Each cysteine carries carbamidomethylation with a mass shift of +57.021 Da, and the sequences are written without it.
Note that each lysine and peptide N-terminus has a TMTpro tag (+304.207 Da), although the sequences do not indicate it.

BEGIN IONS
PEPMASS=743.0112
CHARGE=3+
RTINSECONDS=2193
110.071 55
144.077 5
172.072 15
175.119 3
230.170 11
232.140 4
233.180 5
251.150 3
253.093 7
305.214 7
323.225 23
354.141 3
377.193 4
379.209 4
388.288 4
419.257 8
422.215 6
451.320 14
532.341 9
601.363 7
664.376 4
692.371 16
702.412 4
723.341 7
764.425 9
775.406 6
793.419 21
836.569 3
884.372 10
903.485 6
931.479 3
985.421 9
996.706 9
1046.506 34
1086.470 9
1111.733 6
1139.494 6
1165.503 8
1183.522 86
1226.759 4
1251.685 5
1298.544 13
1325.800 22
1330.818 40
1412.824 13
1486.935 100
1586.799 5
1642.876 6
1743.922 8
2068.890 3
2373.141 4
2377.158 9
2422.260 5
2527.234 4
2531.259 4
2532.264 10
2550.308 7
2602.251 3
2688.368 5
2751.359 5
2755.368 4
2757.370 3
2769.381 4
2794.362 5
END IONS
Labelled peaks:
- 175.119: y1
- 232.140: y2
- 723.341: y6
- 419.257: b1
- 532.341: b2
- 692.371: b3
- 793.419: b4
- 1165.503: y10-NH3
- 775.406: b4-H2O
- 664.376: a3
- 110.071: immonium H
- 305.214: tag ion
Assignment: NLCTHDPTTCSFQEGR (fairly high, 90%)
Modifications: only the fixed ones; Calculated monoisotopic mass: 2226.0118 Da; Error: -0.0 ppm; Bonds covered: 7 of 15; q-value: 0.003; Protein: Plexin-A2 (Plxna2, D3ZWP6); Position in protein: 679-694; Organism: Rattus norvegicus; Precursor neutral mass: 2226.012 Da; Residues whose order the peaks leave open: H5-C10, S11-E14

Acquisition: Sample: Rattus norvegicus. Sample conditions: material: hippocampus; time: young adult (8 weeks old at start); tmt mix: ethanol gavage and water gavage rats; fraction: 18. Digested with trypsin. Measurements were performed with Q Exactive HF as the instrument.